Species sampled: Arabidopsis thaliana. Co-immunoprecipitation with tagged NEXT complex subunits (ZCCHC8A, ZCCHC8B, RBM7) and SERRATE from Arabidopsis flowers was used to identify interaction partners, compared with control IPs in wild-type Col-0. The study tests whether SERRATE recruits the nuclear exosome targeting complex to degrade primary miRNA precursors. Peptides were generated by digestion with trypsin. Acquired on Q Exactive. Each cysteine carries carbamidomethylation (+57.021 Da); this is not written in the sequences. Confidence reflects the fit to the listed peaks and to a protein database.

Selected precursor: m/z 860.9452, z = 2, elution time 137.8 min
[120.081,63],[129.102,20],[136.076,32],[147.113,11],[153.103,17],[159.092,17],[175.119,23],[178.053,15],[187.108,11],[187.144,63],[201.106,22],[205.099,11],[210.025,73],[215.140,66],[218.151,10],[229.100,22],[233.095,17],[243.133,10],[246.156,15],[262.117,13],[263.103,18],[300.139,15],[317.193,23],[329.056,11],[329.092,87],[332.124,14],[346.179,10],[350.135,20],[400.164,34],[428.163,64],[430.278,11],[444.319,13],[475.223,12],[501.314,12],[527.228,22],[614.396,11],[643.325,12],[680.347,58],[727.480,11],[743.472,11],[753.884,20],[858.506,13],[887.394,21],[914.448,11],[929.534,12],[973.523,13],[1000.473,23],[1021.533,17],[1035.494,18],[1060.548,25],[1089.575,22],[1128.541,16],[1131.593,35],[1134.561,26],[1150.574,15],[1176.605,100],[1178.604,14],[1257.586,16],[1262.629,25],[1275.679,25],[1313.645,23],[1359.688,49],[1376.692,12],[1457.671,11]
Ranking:
#1 TIFPMASDDALDLLAK - confident
Modified residues: none
Molecular formula: C77H125N17O25S
Theoretical neutral mass: 1719.8753 Da
Error: +0.3 ppm
Organism: Arabidopsis thaliana
Neutral mass: 1719.876 Da
Residues the ladder does not order: T1-I2, A10-D12
Fragment assignments: Imm-F = 120.081, y1-H2O = 129.102, y1 = 147.113, a2 = 187.144, b2 = 215.140, y2 = 218.151, internal-PMA = 300.139, y4 = 444.319, b6-H2O = 643.325, y13++ = 680.347, y7 = 743.472, y14++ = 753.884, y8 = 858.506, y9 = 973.523, y10 = 1060.548, y11 = 1131.593, y12 = 1262.629, y13 = 1359.688
Probable co-eluting peptide: TMLEIVNQLDGFDAR, 2+, precursor 861.43. Ions: y1 = 175.119, b2 = 233.095, y2 = 246.156, b3 = 346.179, b4 = 475.223, y9 = 1035.494, y10 = 1134.561, y12 = 1376.692